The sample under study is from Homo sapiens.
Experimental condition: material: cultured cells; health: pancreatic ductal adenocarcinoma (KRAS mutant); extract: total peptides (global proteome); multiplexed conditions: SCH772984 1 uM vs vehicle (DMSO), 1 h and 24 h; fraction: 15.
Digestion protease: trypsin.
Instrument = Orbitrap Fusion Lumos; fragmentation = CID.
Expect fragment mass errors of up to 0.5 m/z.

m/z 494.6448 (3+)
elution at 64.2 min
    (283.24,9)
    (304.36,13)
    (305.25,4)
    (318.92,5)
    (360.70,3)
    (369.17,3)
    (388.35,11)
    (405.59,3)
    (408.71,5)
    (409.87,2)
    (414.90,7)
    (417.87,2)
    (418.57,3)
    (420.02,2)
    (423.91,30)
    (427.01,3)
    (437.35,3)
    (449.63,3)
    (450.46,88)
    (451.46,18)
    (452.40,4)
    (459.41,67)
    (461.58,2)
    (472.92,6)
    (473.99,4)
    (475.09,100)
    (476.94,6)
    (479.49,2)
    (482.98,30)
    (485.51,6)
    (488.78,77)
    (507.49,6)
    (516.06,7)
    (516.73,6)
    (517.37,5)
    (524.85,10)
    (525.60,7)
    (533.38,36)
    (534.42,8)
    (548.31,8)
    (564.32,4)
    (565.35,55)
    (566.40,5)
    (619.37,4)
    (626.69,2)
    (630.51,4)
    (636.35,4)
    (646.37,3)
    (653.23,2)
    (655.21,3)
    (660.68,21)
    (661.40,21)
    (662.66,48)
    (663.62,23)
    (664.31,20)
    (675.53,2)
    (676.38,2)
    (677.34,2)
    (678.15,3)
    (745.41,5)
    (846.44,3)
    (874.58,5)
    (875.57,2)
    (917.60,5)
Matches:
1. (+304.21)-VLLDTANK(+304.21) 0.99
Modified residues: a TMTpro tag on the N-terminus and a TMTpro tag on K8
Theoretical neutral mass: 1480.9110 Da
Cleavages seen: 5 of 7
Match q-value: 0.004
Source protein: Asparagine synthetase [glutamine-hydrolyzing] (ASNS, P08243)
Position in protein: 124-131
Organism: Homo sapiens
Residues the ladder does not order: V1-L2, N7-K8
Peak assignments: 565.35 is y2, 283.24 is y2++, 636.35 is y3, 482.98 is y6++, 517.37 is b2, 630.51 is b3, 745.41 is b4, 846.44 is b5, 423.91 is b5++, 917.60 is b6, 459.41 is b6++, 548.31 is y2-NH3, 450.46 is b6-H2O++, 488.78 is precursor-H2O+++, 566.40 is y2 iso1